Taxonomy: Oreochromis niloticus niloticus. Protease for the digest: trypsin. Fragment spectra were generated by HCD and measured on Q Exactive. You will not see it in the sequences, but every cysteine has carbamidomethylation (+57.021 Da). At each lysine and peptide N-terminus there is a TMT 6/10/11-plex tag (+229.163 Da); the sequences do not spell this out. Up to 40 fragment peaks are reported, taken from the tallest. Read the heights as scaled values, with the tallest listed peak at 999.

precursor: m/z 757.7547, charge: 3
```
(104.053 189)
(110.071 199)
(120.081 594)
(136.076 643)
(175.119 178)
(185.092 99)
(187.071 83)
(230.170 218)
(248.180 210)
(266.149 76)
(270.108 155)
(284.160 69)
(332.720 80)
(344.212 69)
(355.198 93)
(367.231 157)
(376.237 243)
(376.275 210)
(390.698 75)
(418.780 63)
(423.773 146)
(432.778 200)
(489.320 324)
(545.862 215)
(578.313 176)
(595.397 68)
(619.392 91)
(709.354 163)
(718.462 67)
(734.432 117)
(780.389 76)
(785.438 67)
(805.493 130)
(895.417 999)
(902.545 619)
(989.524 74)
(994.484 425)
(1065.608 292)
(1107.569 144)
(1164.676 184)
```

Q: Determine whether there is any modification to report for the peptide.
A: Nope.

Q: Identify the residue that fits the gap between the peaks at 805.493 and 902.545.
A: It works out to 97.052, which fits proline (P) (residue mass 97.053).

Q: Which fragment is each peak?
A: 175.119 [y1], 619.392 [y5], 718.462 [y6], 805.493 [y7], 902.545 [y8], 1065.608 [y9], 1164.676 [y10], 344.212 [b1], 578.313 [b3], 709.354 [b4], 780.389 [b5], 895.417 [b6], 994.484 [b7], 1107.569 [b8], 185.092 [internal-PS], 187.071 [internal-AD], 266.149 [internal-PSV-H2O], 284.160 [internal-PSV], 355.198 [internal-PSVA], 104.053 [immonium M], 120.081 [immonium F], 136.076 [immonium Y], 230.170 [intact tag]

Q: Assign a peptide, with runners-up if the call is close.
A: NFSMADVIVYPSVALLFR, 99%